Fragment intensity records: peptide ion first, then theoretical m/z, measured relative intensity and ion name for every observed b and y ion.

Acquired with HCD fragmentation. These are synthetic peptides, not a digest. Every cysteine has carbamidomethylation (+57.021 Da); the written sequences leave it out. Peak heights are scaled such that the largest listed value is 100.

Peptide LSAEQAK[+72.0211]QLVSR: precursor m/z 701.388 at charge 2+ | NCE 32
(175.119;35) <y1>; (262.151;55) <y2>;
(272.160;10) <b3>; (361.219;44) <y3>;
(400.711;1) <b7^2>; (401.743;2) <y6^2>;
(474.303;31) <y4>; (501.291;5) <y8^2>;
(529.262;11) <b5>; (565.812;1) <y9^2>;
(600.299;10) <b6>; (601.330;2) <y10^2>;
(602.362;55) <y5>; (800.415;4) <b7>;
(802.478;51) <y6>; (873.515;100) <y7>;
(928.473;47) <b8>; (1001.574;67) <y8>;
(1041.557;1) <b9>; (1130.616;29) <y9>;
(1140.626;1) <b10>; (1201.654;25) <y10>;
(1288.686;20) <y11>

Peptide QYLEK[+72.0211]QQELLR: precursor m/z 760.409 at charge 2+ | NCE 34
(175.119;54) <y1>; (288.203;30) <y2>;
(292.129;24) <b2>; (401.287;23) <y3>;
(405.213;22) <b3>; (493.785;4) <y7^2>;
(530.330;29) <y4>; (534.256;7) <b4>;
(658.388;57) <y5>; (786.447;84) <y6>;
(986.563;89) <y7>; (1115.605;99) <y8>;
(1228.690;100) <y9>; (1391.753;9) <y10>

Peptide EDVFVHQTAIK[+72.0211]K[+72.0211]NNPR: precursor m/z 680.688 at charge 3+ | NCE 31
(175.119;84) <y1>; (272.172;100) <y2>;
(344.145;6) <b3>; (350.690;3) <y5^2>;
(386.215;36) <y3>; (450.749;23) <y6^2>;
(478.727;8) <b8^2>; (500.258;42) <y4>;
(507.291;19) <y7^2>; (514.246;1) <b9^2>;
(590.282;1) <b5>; (593.333;3) <y9^2>;
(700.374;80) <y5>; (725.892;16) <y11^2>;
(727.341;6) <b6>; (848.960;14) <y13^2>;
(855.400;4) <b7>; (898.494;9) <y14^2>;
(900.490;67) <y6>; (933.473;21) <b15^2>;
(956.447;12) <b8>; (1013.574;31) <y7>;
(1027.484;32) <b9>; (1084.611;6) <y8>;
(1140.568;5) <b10>; (1185.659;3) <y9>;
(1313.717;2) <y10>; (1340.684;2) <b11>

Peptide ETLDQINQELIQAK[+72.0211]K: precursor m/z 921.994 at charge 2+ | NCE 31
(147.113;69) <y1>; (231.098;33) <b2>;
(347.229;67) <y2>; (418.266;43) <y3>;
(459.209;34) <b4>; (546.325;70) <y4>;
(587.267;24) <b5>; (659.409;38) <y5>;
(692.893;6) <y11^2>; (700.351;8) <b6>;
(772.493;36) <y6>; (814.394;5) <b7>;
(901.535;39) <y7>; (942.453;10) <b8>;
(1029.594;29) <y8>; (1071.495;9) <b9>;
(1143.637;100) <y9>; (1184.579;8) <b10>;
(1256.721;28) <y10>; (1297.663;3) <b11>;
(1384.779;10) <y11>; (1499.806;26) <y12>

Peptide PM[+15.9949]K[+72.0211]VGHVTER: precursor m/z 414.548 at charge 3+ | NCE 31
(175.119;43) <y1>; (223.109;1) <b3^2>;
(245.095;12) <b2>; (252.642;1) <y4^2>;
(272.644;1) <b4^2>; (301.154;2) <b5^2>;
(304.162;11) <y2>; (321.172;23) <y5^2>;
(349.683;15) <y6^2>; (369.684;38) <b6^2>;
(399.217;8) <y7^2>; (405.209;100) <y3>;
(419.218;6) <b7^2>; (445.212;8) <b3>;
(469.742;5) <b8^2>; (499.275;23) <y8^2>;
(504.278;92) <y4>; (544.280;7) <b4>;
(572.793;24) <y9^2>; (601.301;11) <b5>;
(641.337;17) <y5>; (698.358;40) <y6>;
(738.360;9) <b6>; (797.426;23) <y7>;
(938.476;2) <b8>; (997.543;3) <y8>

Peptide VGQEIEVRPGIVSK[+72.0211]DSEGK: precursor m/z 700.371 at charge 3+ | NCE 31
(147.113;18) <y1>; (157.097;45) <b2>;
(204.134;58) <y2>; (285.156;43) <b3>;
(333.177;9) <y3>; (411.696;5) <y7^2>;
(414.198;26) <b4>; (420.209;46) <y4>;
(456.251;5) <b8^2>; (527.282;8) <b5>;
(535.236;17) <y5>; (594.809;3) <y11^2>;
(656.325;8) <b6>; (672.859;32) <y12^2>;
(682.880;1) <b13^2>; (722.394;73) <y13^2>;
(735.352;9) <y6>; (786.915;100) <y14^2>;
(822.384;40) <y7>; (843.457;100) <y15^2>;
(883.968;1) <b16^2>; (907.978;81) <y16^2>;
(911.495;2) <b8>; (921.452;14) <y8>;
(948.489;1) <b17^2>; (972.008;13) <y17^2>;
(977.000;1) <b18^2>; (1000.518;91) <y18^2>;
(1065.569;4) <b10>; (1178.653;3) <b11>;
(1188.611;12) <y11>; (1277.721;1) <b12>;
(1344.712;1) <y12>; (1443.780;2) <y13>;
(1572.823;1) <y14>

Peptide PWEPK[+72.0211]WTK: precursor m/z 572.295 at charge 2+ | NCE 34
(147.113;15) <y1>; (248.160;11) <y2>;
(284.139;50) <b2>; (366.208;2) <y5^2>;
(413.182;18) <b3>; (430.729;1) <y6^2>;
(434.240;25) <y3>; (634.356;11) <y4>;
(710.351;5) <b5>; (731.409;100) <y5>;
(860.451;35) <y6>; (896.430;1) <b6>;
(1046.531;34) <y7>

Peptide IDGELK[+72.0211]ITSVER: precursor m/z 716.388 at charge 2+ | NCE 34
(175.119;29) <y1>; (229.118;21) <b2>;
(286.140;18) <b3>; (304.162;8) <y2>;
(403.230;6) <y3>; (415.182;28) <b4>;
(490.262;21) <y4>; (509.301;2) <y8^2>;
(528.266;4) <b5>; (591.310;81) <y5>;
(704.394;100) <y6>; (728.383;3) <b6>;
(904.510;88) <y7>; (1017.594;57) <y8>;
(1146.636;6) <y9>; (1203.658;37) <y10>;
(1318.685;39) <y11>

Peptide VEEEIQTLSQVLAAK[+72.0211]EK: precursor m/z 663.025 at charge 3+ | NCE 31
(147.113;9) <y1>; (229.118;43) <b2>;
(274.158;1) <y4^2>; (276.155;14) <y2>;
(309.676;2) <y5^2>; (358.161;14) <b3>;
(366.219;10) <y6^2>; (415.753;2) <y7^2>;
(476.271;28) <y3>; (487.203;24) <b4>;
(547.309;52) <y4>; (600.288;20) <b5>;
(618.346;93) <y5>; (630.364;1) <y11^2>;
(694.393;2) <y12^2>; (728.346;11) <b6>;
(731.430;100) <y6>; (815.457;1) <y14^2>;
(829.394;23) <b7>; (830.498;50) <y7>;
(856.459;1) <b15^2>; (879.978;1) <y15^2>;
(942.478;14) <b8>; (944.499;1) <y16^2>;
(958.557;10) <y8>; (1045.589;39) <y9>;
(1157.568;4) <b10>; (1158.673;7) <y10>;
(1256.637;3) <b11>; (1259.721;4) <y11>

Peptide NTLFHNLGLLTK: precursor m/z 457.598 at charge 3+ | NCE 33
(147.113;65) <y1>; (216.098;26) <b2>;
(248.160;100) <y2>; (361.245;47) <y3>;
(448.272;82) <y8^2>; (474.329;14) <y4>;
(521.806;31) <y9^2>; (531.350;59) <y5>;
(628.872;7) <y11^2>; (644.434;19) <y6>;
(758.477;62) <y7>; (895.536;17) <y8>;
(1042.604;7) <y9>

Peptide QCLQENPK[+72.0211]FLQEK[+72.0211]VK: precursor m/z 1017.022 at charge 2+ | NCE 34
(147.113;64) <y1>; (246.181;21) <y2>;
(446.297;56) <y3>; (575.340;32) <y4>;
(630.864;11) <y9^2>; (703.398;51) <y5>;
(816.483;47) <y6>; (963.551;51) <y7>;
(1163.667;19) <y8>; (1260.720;100) <y9>;
(1374.763;27) <y10>